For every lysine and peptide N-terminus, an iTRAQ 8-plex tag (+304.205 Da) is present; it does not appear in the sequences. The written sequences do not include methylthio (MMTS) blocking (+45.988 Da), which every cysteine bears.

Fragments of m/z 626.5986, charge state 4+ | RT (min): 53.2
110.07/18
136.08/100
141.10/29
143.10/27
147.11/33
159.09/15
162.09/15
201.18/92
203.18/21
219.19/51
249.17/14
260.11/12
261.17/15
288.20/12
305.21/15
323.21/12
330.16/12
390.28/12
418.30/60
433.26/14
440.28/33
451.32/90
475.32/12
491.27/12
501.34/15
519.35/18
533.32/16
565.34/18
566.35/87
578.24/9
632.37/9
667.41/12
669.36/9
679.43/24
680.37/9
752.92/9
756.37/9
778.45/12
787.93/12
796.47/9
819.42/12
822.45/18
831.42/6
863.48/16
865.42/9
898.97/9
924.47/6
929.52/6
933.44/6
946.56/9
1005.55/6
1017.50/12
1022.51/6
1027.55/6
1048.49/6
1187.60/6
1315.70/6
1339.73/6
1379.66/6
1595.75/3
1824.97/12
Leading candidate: ITMQNLNDRLASYLDK
Reliability: 50%
Alternatives: LTMQNLNDRLASYLDK, 50%
The sequence fits with Ile and with Leu.
Neutral mass: 2502.365 Da
Interpreted peaks (top candidate):
- immonium Y, 136.08
- MQ internal, 260.11
- b1, 418.30
- y1, 451.32
- b2-H2O, 501.34
- b2, 519.35
- y2, 566.35
- b3-H2O, 632.37
- y3, 679.43
- b4, 778.45
- b11^2, 787.93
- b12-H2O^2, 822.45
- y12^2, 863.48
- y5, 929.52
- b13, 1824.97

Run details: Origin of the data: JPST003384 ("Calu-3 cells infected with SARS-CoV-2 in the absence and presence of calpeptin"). The material is from Homo sapiens. Conditions of this sample: strain: Calu-3; material: cells. The digest was prepared with trypsin. Data acquired on TripleTOF 5600.